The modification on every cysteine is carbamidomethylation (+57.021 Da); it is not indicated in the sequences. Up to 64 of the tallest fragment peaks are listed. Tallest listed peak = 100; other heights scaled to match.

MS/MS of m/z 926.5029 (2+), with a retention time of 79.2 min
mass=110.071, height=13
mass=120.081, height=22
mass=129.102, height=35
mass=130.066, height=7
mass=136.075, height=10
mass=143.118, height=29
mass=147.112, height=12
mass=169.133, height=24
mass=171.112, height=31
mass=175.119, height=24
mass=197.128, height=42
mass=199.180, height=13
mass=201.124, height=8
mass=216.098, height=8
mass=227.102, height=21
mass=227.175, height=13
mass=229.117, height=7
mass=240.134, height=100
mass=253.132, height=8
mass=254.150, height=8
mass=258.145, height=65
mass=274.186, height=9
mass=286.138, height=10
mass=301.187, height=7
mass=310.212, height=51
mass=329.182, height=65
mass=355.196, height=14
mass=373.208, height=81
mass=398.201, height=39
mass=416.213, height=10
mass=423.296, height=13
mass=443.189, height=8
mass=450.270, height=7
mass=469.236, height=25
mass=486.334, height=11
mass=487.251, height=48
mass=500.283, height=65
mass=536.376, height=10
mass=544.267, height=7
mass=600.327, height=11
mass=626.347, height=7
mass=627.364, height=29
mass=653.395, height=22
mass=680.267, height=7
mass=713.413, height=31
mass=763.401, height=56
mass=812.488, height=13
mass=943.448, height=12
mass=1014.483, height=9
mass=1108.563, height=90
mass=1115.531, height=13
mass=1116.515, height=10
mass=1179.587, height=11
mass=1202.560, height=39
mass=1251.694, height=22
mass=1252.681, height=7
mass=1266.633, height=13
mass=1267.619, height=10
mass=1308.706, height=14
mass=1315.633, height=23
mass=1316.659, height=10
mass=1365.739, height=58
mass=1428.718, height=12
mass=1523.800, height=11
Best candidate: (carb)-TLASAGGPDNLVLLNPEK - fairly confident, 90%
Precursor mass error: +9.4 ppm | Share of listed intensity explained: 48% | Backbone bonds with an ion: 12 of 17 | From protein: Alpha-adducin (ADD1, P35611) | Organism: Homo sapiens | Residues whose order the peaks leave open: T1-L2, P8-L11, P16-E17
Fragment assignments: 147.11 [y1 +K], 373.21 [y3 +PE], 600.33 [y5 +LN], 713.41 [y6 +L], 812.49 [y7 +V], 1251.69 [y11], 626.35 [y11^2], 1308.71 [y12 +G], 1523.80 [y15 +SAG], 258.15 [b2 +(carb)-TL], 329.18 [b3 +A], 416.21 [b4 +S], 487.25 [b5 +A], 544.27 [b6 +G], 1365.74 [b14], 129.10 [y1-H2O], 355.20 [y3-H2O], 240.13 [b2-H2O], 398.20 [b4-H2O], 469.24 [b5-H2O], 301.19 [a3], 199.18 [internal LL-CO], 216.10 [internal SAG], 227.10 [internal PE], 227.18 [internal LL]

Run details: Source species: Homo sapiens. Sample conditions: material: liver tissue; method: LC-MS/MS, Q Exactive HF. The protease here was trypsin. The experiment used HCD for fragmentation.